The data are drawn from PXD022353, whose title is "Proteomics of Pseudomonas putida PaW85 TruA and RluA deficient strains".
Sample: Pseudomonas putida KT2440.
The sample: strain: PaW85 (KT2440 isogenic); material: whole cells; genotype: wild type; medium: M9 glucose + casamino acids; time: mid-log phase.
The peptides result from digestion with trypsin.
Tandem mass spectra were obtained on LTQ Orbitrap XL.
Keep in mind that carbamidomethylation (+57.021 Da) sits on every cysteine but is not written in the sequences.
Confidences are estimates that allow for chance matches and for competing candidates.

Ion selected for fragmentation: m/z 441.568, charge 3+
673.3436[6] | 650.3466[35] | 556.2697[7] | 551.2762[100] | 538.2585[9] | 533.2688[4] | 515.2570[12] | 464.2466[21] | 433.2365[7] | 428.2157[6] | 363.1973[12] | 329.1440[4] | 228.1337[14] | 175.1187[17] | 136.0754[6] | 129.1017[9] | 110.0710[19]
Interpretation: VQTGSTVVSTSTR, probability 99%
Mods: none
Chemical formula: C53H95N17O22
Calculated monoisotopic mass: 1321.6838 Da
Matched intensity: 75%
Backbone bonds with an ion: 6 of 12
From protein: Aconitate hydratase B (acnB, Q88KF1)
Species: Pseudomonas putida
Precursor neutral mass: 1321.682 Da
Residues the ladder does not order: V1-Q2, T3-V7, S11-T12
Fragment matches: 175.1187: y_1 | 228.1337: b_2 | 363.1973: y_3 | 464.2466: y_4 | 533.2688: y_5-H2O | 551.2762: y_5 | 556.2697: b_6-H2O | 650.3466: y_6 | 673.3436: b_7